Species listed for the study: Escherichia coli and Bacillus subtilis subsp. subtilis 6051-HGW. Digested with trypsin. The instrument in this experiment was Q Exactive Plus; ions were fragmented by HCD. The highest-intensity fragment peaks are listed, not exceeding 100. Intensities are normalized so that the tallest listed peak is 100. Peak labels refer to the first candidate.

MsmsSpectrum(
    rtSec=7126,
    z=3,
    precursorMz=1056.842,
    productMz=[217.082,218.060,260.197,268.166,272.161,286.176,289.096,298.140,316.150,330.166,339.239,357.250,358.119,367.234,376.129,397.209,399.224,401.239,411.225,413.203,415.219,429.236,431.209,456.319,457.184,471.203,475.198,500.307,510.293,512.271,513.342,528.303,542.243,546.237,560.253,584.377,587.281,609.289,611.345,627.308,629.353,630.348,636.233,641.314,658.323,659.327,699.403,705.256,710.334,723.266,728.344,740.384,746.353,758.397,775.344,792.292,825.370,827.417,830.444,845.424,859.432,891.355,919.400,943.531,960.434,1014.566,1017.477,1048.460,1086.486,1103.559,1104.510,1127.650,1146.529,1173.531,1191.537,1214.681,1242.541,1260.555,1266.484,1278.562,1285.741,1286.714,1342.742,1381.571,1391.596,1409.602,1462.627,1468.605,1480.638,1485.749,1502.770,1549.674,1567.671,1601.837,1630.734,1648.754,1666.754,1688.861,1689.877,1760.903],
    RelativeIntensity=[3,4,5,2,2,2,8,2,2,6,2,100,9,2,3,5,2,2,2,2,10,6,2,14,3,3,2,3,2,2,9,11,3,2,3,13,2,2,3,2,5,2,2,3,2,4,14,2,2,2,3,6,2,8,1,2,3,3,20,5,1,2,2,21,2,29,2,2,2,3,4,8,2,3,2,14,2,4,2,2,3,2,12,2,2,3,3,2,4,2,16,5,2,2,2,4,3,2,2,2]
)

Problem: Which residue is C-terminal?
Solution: Lysine, written K.

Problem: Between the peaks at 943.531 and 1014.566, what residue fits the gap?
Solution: The interval measures 71.035 and matches alanine (A), residue mass 71.037.

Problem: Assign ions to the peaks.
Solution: y(2) +IK 260.197; y(3) +P 357.250; y(4) +V 456.319; y(5) +G 513.342; y(6) +A 584.377; y(7) +D 699.403; y(8) +M 830.444; y(9) +L 943.531; y(10) +A 1014.566; y(11) +L 1127.650; y(12) +S 1214.681; y(14) +GA 1342.742; y(15) +C[Carbamidomethyl] 1502.770; y(16) +V 1601.837; y(17) +S 1688.861; b(3) +VVS 286.176; b(4) +E 415.219; b(5) +I 528.303; b(6) +T 629.353; b(7) +E 758.397; b(8) +S 845.424; b(10) +N[Deamidated]G 1017.477; b(11) +S 1104.510; b(12) +S 1191.537; b(13) +S 1278.562; b(14) +M 1409.602; b(15) +A 1480.638; b(16) +S 1567.671; b(17) +V 1666.754; y(3)-H2O 339.239; y(15)-NH3 1485.749; b(3)-H2O 268.166; b(4)-H2O 397.209; b(5)-H2O 510.293; b(6)-H2O 611.345; b(7)-H2O 740.384; b(8)-H2O 827.417; b(11)-H2O 1086.486; b(12)-H2O 1173.531; b(13)-H2O 1260.555; b(14)-H2O 1391.596; b(15)-H2O 1462.627; b(16)-H2O 1549.674; b(17)-H2O 1648.754; a(5) 500.307; internal-SE 217.082; internal-C[Carbamidomethyl]G 218.060; internal-ASL 272.161; internal-C[Carbamidomethyl]GA 289.096; internal-VSE-H2O 298.140; internal-VSE 316.150; internal-SEI 330.166; internal-GVPI 367.234; internal-C[Carbamidomethyl]GAS 376.129; internal-VSEI 429.236; y(17) iso1 1689.877

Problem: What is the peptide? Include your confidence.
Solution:
1. VVSEITESN[Deamidated]GSSSMASVC[Carbamidomethyl]GASLALMDAGVPIK	good

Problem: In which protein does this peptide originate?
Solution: Polyribonucleotide nucleotidyltransferase (pnp, Q8X9M3, Escherichia coli), residues 427 to 458.